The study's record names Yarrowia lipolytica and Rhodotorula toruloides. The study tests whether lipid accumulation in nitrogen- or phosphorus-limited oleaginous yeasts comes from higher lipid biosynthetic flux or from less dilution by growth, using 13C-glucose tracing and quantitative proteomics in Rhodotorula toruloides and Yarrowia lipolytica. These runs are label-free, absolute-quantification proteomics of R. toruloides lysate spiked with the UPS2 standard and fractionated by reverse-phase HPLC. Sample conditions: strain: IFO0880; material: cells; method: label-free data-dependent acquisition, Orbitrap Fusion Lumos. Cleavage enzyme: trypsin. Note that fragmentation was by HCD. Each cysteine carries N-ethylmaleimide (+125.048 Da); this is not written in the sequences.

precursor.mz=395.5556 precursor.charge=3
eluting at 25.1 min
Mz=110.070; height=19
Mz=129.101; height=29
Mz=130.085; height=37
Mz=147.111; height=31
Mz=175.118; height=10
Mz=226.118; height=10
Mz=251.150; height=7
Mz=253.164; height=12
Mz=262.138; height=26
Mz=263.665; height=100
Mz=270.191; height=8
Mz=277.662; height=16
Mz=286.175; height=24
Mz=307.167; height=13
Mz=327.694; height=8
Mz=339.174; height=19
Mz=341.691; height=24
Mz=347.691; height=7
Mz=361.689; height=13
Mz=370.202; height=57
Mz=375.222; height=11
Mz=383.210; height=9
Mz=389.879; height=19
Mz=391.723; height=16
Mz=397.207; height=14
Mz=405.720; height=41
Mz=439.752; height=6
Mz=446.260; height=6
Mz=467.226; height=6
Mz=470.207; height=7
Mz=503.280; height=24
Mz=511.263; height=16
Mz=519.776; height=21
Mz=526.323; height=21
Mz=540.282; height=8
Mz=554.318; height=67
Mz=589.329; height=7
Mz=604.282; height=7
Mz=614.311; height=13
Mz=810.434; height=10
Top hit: LRFHQGALDK (confident, 99%)
Modified residues: none
Formula: C53H85N17O14
Theoretical neutral mass: 1183.6462 Da
Error: -1.0 ppm
Residues whose order the peaks leave open: L1-R2, F3-H4
Annotation: y1 147.11, y2 262.14, y3 375.22, y4 446.26, y5 503.28, b2 270.19, b4 554.32, b4++ 277.66, b5++ 341.69, b6++ 370.20, b7 810.43, b7++ 405.72, b9++ 519.78, y1-H2O 129.10, y1-NH3 130.09, y6-NH3 614.31, y6-H2O++ 307.17, b2-NH3 253.16, b6-NH3++ 361.69, b7-NH3++ 397.21, b9-NH3++ 511.26, a4 526.32, prec-NH3+++ 389.88, H immonium 110.07